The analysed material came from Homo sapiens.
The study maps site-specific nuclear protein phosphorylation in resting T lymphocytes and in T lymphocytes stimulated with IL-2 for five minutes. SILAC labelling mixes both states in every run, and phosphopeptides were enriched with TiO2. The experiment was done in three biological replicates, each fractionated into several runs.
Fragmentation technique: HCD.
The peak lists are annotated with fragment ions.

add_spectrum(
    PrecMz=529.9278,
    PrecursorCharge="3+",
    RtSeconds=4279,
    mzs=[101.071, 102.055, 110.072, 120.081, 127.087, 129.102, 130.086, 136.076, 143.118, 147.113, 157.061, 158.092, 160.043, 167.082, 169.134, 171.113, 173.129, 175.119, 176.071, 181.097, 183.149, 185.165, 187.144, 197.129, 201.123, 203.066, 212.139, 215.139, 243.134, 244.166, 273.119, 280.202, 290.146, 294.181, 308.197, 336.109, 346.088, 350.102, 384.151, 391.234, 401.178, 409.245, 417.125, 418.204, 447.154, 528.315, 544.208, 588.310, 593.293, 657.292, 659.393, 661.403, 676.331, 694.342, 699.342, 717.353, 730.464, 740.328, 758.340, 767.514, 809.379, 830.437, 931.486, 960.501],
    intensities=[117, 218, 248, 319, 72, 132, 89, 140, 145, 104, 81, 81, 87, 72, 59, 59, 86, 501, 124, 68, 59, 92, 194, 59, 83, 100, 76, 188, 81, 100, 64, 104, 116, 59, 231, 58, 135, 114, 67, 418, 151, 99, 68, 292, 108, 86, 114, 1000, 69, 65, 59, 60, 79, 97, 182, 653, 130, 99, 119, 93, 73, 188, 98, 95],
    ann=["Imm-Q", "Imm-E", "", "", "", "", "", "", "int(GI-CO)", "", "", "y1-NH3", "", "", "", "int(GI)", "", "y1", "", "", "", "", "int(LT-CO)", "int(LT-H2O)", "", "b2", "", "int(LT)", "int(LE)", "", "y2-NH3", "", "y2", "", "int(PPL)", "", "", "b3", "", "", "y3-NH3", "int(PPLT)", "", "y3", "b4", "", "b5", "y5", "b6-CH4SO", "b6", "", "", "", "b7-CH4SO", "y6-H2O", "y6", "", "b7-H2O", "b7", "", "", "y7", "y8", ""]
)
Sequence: SDM(+15.99)PPLTLEGIQDR
Estimated confidence: confident
Precursor mass error: +0.3 ppm | Share of listed intensity explained: 60% | Bond coverage: 11 of 13 | Protein match: Acyl carrier protein, mitochondrial (NDUFAB1, O14561) | Protein positions: 69-82 | Observed mass: 1586.762 Da